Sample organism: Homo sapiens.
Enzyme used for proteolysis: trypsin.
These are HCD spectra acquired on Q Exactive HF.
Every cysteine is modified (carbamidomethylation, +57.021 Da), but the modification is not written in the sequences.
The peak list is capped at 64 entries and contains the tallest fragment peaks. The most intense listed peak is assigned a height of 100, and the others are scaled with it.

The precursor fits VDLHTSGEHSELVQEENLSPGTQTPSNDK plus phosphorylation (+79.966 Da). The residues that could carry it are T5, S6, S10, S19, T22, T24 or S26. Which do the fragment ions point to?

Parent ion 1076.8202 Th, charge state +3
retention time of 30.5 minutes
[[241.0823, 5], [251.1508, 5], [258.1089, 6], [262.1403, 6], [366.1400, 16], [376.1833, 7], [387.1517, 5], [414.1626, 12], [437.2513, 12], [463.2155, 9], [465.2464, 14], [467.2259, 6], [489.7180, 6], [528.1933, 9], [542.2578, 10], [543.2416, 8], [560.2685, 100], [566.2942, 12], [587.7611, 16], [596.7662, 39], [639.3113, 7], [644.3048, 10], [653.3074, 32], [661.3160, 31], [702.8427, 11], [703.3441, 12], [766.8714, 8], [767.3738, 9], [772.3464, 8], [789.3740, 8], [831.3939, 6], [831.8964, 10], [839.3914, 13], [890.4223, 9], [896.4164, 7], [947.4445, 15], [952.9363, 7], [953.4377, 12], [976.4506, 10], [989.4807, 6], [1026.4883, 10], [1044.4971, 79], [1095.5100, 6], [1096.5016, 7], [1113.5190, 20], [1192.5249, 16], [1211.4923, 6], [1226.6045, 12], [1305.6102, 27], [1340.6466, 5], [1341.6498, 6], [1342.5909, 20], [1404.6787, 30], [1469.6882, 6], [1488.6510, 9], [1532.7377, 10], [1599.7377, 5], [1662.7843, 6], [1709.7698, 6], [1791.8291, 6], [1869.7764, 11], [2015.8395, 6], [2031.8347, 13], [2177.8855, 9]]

The modification is located at S19, i.e. VDLHTSGEHSELVQEENLS(ph)PGTQTPSNDK. The ion evidence from y8 at 890.4223 and y9 at 947.4445 matches a modified S19 and not a modification on T22. Fits S19, not T24: y6 at 661.3160, y8 at 890.4223 and y9 at 947.4445. With the modification on S19 there is a fit to y5 at 560.2685, y6 at 661.3160 and y9 at 947.4445; with it on S26 there is not.

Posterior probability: 99%
Annotation:
int LH 251.15
int QE 258.11
y2 262.14
y3 376.18
int QEE 387.15
int PSND 414.16
a4 437.25
y4 463.22
b4 465.25
int DLHT 467.23
y5-H2O 542.26
y5-NH3 543.24
y5 560.27
b5 566.29
b11-H2O^2 587.76
b11^2 596.77
b12-H2O^2 644.30
b12^2 653.31
y6 661.32
b13^2 702.84
b13^2 iso1 703.34
b14^2 766.87
b14^2 iso1 767.37
y7-NH3 772.35
y7 789.37
b15^2 831.39
b15^2 iso1 831.90
b8 839.39
y8 890.42
y9 947.44
b17^2 952.94
b17^2 iso1 953.44
b9 976.45
y10-H2O 1026.49
y10 1044.50
y11-H3PO4 1113.52
b11 1192.52
y11 1211.49
y12-H3PO4 1226.60
b12 1305.61
y13-H3PO4 1340.65
y13-H3PO4 iso1 1341.65
b13 1404.68
y14-H3PO4 1469.69
b14 1532.74